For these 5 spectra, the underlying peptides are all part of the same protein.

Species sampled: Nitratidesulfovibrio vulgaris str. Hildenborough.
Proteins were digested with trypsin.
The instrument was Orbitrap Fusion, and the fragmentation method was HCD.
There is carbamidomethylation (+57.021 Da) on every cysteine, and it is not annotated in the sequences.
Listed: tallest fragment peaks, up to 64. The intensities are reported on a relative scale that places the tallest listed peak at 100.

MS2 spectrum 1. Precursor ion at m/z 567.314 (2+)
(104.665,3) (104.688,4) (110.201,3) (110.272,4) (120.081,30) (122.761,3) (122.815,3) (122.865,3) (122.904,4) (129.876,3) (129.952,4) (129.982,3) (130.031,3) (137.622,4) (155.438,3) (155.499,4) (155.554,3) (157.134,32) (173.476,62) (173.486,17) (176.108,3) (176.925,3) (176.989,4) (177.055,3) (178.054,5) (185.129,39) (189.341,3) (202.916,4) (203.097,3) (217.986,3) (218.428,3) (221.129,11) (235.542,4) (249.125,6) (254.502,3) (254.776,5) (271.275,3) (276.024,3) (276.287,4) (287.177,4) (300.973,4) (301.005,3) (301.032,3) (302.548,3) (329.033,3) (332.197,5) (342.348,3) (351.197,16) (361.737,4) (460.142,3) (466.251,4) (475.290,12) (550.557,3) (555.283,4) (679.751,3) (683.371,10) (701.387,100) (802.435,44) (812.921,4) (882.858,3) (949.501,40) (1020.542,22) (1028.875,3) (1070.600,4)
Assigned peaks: 475.29 is y5 | 701.39 is y7 +PE | 351.20 is y7^2+ | 802.44 is y8 +T | 949.50 is y9 +F | 1020.54 is y10 +A | 185.13 is b2 +IA | 332.20 is b3 +F | 683.37 is y7-18 | 466.25 is y9-18^2+ | 157.13 is a2 | 221.13 is internal FT-28 | 249.13 is internal FT | 555.28 is internal PEGGLT | 120.08 is imm(F)
Suggested sequence: IAFTPEGGLTK
Probability: 99%

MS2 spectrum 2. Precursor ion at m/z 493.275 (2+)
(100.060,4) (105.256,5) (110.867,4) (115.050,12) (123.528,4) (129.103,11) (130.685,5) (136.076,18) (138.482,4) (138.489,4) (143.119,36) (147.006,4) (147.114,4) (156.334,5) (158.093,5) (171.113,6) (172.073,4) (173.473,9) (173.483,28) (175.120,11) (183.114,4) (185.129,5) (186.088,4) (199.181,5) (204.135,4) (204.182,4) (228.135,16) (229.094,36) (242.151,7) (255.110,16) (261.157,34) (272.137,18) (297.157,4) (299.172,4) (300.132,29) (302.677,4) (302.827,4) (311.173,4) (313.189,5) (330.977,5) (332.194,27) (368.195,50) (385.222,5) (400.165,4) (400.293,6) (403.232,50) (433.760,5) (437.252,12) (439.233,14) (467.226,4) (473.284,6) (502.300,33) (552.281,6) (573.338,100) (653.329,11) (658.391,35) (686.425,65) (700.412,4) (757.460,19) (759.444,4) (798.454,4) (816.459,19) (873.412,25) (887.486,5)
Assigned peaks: 147.11 is y1 +K | 204.14 is y2 +G | 261.16 is y3 +G | 332.19 is y4 +A | 403.23 is y5 +A | 502.30 is y6 +V | 573.34 is y7 +A | 686.43 is y8 +L | 757.46 is y9 +A | 115.05 is b2 +GG | 229.09 is b3 +N | 300.13 is b4 +A | 129.10 is y1-18 | 467.23 is b6-17 | 272.14 is a4 | 143.12 is internal AV-28 | 158.09 is internal NA-28 | 171.11 is internal AV | 172.07 is internal GN | 185.13 is internal AL | 186.09 is internal NA | 242.15 is internal AVA | 299.17 is internal NAL | 313.19 is internal AVAA
Suggested sequence: GGNALAVAAGGK
Probability: 99%

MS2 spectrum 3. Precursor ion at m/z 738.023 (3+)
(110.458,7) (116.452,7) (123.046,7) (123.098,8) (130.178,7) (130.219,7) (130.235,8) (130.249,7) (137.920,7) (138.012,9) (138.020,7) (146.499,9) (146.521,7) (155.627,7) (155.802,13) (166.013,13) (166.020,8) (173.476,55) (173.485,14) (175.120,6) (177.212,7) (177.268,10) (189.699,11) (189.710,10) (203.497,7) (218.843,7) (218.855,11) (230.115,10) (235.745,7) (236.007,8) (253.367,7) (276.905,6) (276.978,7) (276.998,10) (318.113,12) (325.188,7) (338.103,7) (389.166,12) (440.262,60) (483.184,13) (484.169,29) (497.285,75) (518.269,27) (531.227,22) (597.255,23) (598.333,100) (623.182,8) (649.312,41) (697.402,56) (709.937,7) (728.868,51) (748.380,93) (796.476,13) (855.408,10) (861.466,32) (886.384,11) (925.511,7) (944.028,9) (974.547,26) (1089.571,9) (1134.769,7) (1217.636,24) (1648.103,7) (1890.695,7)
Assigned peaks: 175.12 is y1 +R | 440.26 is y4 +PPA | 497.29 is y5 +G | 598.33 is y6 +T | 697.40 is y7 +V | 796.48 is y8 +V | 925.51 is y9 +E | 318.11 is b3 +MDA | 531.23 is b5 +VN | 855.41 is b8 +PVQ | 325.19 is internal PVQ
Suggested sequence: MDAVNPVQSESEEVVTGPPAR
Probability: 99%

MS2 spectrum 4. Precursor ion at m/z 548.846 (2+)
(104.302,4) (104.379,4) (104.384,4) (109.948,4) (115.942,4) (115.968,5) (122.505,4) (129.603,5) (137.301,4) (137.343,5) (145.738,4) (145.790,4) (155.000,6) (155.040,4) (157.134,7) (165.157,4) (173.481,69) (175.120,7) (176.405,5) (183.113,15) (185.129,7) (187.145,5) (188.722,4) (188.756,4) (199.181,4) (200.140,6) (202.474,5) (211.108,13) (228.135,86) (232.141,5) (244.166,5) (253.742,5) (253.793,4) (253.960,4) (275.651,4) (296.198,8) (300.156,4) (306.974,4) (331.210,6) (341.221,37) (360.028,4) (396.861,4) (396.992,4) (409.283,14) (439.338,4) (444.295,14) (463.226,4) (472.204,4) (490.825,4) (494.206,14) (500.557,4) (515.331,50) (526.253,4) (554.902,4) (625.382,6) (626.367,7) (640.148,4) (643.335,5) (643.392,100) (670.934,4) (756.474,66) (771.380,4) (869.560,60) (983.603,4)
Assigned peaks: 175.12 is y1 +R | 232.14 is y2 +G | 331.21 is y3 +V | 444.30 is y4 +L | 515.33 is y5 +A | 643.39 is y6 +Q | 756.47 is y7 +L | 869.56 is y8 +L | 983.60 is y9 +N | 228.14 is b2 +LN | 341.22 is b3 +L | 626.37 is y6-17 | 211.11 is b2-17 | 200.14 is a2 | 157.13 is internal AL-28 | 185.13 is internal AL
Suggested sequence: LNLLQALVGR
Probability: 99%

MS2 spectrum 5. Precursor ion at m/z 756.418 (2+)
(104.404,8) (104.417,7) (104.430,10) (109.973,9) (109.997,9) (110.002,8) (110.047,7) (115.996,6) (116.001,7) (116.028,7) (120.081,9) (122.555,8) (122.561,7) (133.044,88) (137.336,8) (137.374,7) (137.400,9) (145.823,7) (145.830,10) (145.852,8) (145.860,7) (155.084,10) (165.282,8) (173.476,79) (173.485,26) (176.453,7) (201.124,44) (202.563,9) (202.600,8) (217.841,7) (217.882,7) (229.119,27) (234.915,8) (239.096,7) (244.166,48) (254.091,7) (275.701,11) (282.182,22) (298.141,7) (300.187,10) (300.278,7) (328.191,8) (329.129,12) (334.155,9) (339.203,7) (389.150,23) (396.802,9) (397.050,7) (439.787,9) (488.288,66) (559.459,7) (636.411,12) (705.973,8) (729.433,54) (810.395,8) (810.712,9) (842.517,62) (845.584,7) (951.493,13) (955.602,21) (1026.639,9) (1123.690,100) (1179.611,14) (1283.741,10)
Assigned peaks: 244.17 is y2 +PK | 488.29 is y4 +PF | 729.43 is y7 +GAL | 842.52 is y8 +I | 955.60 is y9 +I | 1026.64 is y10 +A | 1123.69 is y11 +P | 229.12 is b2 +DI | 389.15 is b3 +C | 201.12 is a2 | 282.18 is internal PAI | 329.13 is internal CPA | 339.20 is internal GALP | 120.08 is imm(F) | 133.04 is imm(C(cam))
Suggested sequence: DICPAIIGALPFPK
Probability: 99%

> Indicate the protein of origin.
Glycine--tRNA ligase beta subunit (glyS, Q72AU3).

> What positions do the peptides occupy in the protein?
MDAVNPVQSESEEVVTGPPAR (56-76), IAFTPEGGLTK (77-87), DICPAIIGALPFPK (131-144), GGNALAVAAGGK (227-238), LNLLQALVGR (675-684).

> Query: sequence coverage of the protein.
They cover 68 of 696 residues (10%).